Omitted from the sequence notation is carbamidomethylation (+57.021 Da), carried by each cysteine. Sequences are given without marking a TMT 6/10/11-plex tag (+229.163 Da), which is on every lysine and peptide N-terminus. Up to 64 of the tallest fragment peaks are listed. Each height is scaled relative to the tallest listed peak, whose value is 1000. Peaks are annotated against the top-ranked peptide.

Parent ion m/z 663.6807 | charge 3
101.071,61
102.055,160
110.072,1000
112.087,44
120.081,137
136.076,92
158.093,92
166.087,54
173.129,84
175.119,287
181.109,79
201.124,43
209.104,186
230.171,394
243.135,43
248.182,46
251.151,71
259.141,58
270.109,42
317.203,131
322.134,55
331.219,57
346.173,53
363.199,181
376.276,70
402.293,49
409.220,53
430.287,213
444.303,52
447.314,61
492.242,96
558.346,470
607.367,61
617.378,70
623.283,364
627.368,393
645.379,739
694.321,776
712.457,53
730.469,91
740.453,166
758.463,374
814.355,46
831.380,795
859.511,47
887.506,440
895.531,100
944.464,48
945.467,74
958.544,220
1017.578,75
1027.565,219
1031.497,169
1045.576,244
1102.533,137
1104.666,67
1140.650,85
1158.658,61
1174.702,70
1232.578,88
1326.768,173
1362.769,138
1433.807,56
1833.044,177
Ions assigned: 110.07 imm. H, 831.38 y7, 694.32 y6, 645.38 b4, 558.35 b3, 887.51 b6, 230.17 intact tag, 627.37 b4-H2O, 758.46 b5, 623.28 y5, 175.12 y1, 1045.58 b8, 958.54 b7, 1027.57 b8-H2O, 430.29 b2, 209.10 internal HA, 363.20 y3, 1031.50 y9, 740.45 b5-H2O, 102.06 imm. E, 1102.53 y10, 317.20 b1, 492.24 y4, 158.09 y1-NH3, 730.47 a5, 1140.65 b9-H2O, 173.13 internal SL-CO, 181.11 internal HA-CO, 1017.58 a8, 251.15 internal LH, 1158.66 b9, 101.07 imm. Q, 259.14 y2-NH3, 346.17 y3-NH3, 409.22 internal ASLH, 402.29 a2, 944.46 y8, 859.51 a6, 814.36 y7-NH3, 112.09 imm. R-NH3, 201.12 internal SL, 243.14 internal LE
First choice: SLQSLEASLHAMESTR
Probability correct: 0.99
Modified residues: only the fixed ones | Mass error: +0.1 ppm | Explained intensity: 84% | Protein: Structural maintenance of chromosomes protein 3 (SMC3, Q9UQE7) | Neutral mass: 1988.020 Da | Order not shown by the fragments: S14-T15

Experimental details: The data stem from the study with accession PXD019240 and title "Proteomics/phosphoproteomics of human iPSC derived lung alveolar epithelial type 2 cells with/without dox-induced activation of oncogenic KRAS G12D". The sample was obtained from Homo sapiens. Protein digestion was performed with trypsin. Instrument for these spectra: Q Exactive HF-X. Note that fragments of known charge are reported as if singly charged.